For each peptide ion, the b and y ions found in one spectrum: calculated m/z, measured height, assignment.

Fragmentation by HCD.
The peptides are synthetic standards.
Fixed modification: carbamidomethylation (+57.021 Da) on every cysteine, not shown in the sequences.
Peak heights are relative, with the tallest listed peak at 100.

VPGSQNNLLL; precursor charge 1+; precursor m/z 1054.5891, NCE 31
(197.13,11) <b2>
(469.24,28) <b5>
(583.28,36) <b6>
(697.33,70) <b7>
(810.41,100) <b8>
(923.49,67) <b9>
(955.52,61) <y9>

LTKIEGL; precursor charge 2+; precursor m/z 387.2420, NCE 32
(132.10,76) <y1>
(189.12,29) <y2>
(215.14,30) <b2>
(318.17,10) <y3>
(343.23,78) <b3>
(431.25,23) <y4>
(456.32,8) <b4>
(559.34,55) <y5>
(642.38,33) <b6>
(660.39,100) <y6>

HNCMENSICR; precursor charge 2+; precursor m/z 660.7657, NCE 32
(175.12,16) <y1>
(252.11,65) <b2>
(335.15,10) <y2>
(412.14,9) <b3>
(448.23,4) <y3>
(535.27,8) <y4>
(543.18,5) <b4>
(592.24,3) <y9^2>
(649.31,24) <y5>
(672.22,4) <b5>
(778.35,21) <y6>
(786.27,3) <b6>
(873.30,3) <b7>
(909.39,38) <y7>
(986.38,2) <b8>
(1069.42,81) <y8>
(1146.41,2) <b9>
(1183.47,100) <y9>

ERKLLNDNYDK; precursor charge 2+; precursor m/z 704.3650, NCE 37
(147.11,74) <y1>
(262.14,100) <y2>
(286.15,20) <b2>
(414.25,15) <b3>
(425.20,29) <y3>
(435.25,9) <b7^2>
(492.27,21) <b8^2>
(527.33,17) <b4>
(539.25,20) <y4>
(631.31,19) <b10^2>
(639.84,11) <y10^2>
(640.41,11) <b5>
(654.27,10) <y5>
(754.46,22) <b6>
(869.48,70) <b7>
(881.40,11) <y7>
(983.53,54) <b8>
(1146.59,17) <b9>
(1261.62,37) <b10>